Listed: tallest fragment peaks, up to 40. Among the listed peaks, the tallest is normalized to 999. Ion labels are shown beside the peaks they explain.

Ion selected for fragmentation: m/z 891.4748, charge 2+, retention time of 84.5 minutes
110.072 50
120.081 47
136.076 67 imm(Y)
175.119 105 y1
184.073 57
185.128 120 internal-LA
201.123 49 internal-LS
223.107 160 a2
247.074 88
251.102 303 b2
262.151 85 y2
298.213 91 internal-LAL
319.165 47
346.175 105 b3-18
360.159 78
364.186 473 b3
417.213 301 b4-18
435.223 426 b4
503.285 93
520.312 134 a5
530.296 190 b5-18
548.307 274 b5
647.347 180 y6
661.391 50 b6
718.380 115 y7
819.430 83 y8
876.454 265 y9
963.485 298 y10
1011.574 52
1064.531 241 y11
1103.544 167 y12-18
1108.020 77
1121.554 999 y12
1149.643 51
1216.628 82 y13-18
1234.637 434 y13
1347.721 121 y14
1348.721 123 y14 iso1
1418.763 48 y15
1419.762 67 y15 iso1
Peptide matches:
#1 SYLALLGTSGTAGTNLSR (99%)
Elemental formula: C76H128N22O27
Calculated mass: 1780.9319 Da
Error: +1.7 ppm
Share of listed intensity explained: 91%
Bonds covered: 13 of 17
From protein: UspA (A0A0F7SSK8)
Organism: Phaffia rhodozyma
Precursor neutral mass: 1780.935 Da
Stretches of unproven order: S1-Y2, G13-L16

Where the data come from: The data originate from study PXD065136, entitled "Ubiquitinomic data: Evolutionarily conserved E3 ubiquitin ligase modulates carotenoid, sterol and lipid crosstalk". Sample origin: Phaffia rhodozyma. Sample conditions: strain: CBS 6938; genotype: wild type; material: cells; time: 12 h culture; extract: K-ε-GG ubiquitin remnant peptide enrichment. The peptides come from proteins digested with trypsin. Spectra from Q Exactive HF-X, fragmentation method HCD.